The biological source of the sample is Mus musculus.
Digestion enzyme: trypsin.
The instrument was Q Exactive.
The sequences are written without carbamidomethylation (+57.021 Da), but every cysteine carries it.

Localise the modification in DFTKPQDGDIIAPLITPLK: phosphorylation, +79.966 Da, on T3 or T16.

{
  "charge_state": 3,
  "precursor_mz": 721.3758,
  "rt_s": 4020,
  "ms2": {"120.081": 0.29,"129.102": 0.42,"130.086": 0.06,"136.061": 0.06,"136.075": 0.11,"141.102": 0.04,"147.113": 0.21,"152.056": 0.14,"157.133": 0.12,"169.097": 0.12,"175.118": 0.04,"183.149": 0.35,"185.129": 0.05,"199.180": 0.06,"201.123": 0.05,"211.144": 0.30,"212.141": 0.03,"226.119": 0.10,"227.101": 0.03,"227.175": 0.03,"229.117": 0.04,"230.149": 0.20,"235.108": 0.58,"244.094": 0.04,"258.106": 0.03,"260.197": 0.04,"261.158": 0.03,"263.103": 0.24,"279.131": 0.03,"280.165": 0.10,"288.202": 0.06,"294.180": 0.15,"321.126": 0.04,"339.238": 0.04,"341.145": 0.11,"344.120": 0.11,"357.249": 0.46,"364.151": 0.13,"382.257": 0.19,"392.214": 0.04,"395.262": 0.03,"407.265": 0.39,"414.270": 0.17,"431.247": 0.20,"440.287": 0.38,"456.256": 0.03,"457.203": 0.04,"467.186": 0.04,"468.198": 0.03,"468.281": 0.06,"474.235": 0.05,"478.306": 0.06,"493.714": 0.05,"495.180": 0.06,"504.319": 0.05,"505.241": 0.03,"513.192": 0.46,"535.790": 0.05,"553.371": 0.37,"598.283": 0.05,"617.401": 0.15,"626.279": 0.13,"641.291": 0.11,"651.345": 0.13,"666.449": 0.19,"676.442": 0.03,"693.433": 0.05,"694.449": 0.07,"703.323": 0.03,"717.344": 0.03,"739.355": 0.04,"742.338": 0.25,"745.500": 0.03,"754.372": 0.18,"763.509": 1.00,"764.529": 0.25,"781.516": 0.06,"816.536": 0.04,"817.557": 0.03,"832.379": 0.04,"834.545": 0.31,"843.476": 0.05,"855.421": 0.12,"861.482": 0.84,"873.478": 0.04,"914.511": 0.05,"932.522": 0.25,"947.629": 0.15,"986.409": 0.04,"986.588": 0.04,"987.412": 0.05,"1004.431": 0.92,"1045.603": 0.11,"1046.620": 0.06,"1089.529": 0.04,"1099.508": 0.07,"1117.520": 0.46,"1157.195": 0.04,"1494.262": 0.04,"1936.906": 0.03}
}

The modification is on T16: DFTKPQDGDIIAPLIT[+79.9663]PLK. Supporting ion data: y7 at 861.482, b9 at 1004.431 and b10 at 1117.520. Fit: T16, not T3.

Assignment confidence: 0.99
Assignments: 120.08 = imm(F), 129.10 = y1-18, 130.09 = y1-17, 141.10 = internal AP-28, 147.11 = y1, 157.13 = internal IA-28, 169.10 = internal AP, 183.15 = internal PL-28, 185.13 = internal IA, 199.18 = internal II-28, 201.12 = internal DI-28, 211.14 = internal PL, 212.14 = internal TK-18, 226.12 = internal PQ, 227.18 = internal II, 229.12 = internal DI, 230.15 = internal TK, 235.11 = a2, 244.09 = internal QD, 260.20 = y2, 263.10 = b2, 339.24 = y3-18, 341.15 = internal PQD, 357.25 = y3, 364.15 = b3, 382.26 = y7-98(2+), 395.26 = internal IIAP, 431.25 = y7(2+), 440.29 = y4-98, 474.24 = b4-18, 493.71 = b9-18(2+), 505.24 = internal PLIT[+79.9663], 513.19 = internal PQDGD, 553.37 = y5-98, 626.28 = internal PQDGDI, 651.35 = y5, 666.45 = y6-98, 763.51 = y7-98, 832.38 = b7, 834.55 = y8-98, 843.48 = y7-18, 861.48 = y7, 914.51 = y8-18, 932.52 = y8, 947.63 = y9-98, 986.41 = b9-18, 987.41 = b9-17, 1004.43 = b9, 1045.60 = y9, 1099.51 = b10-18, 1117.52 = b10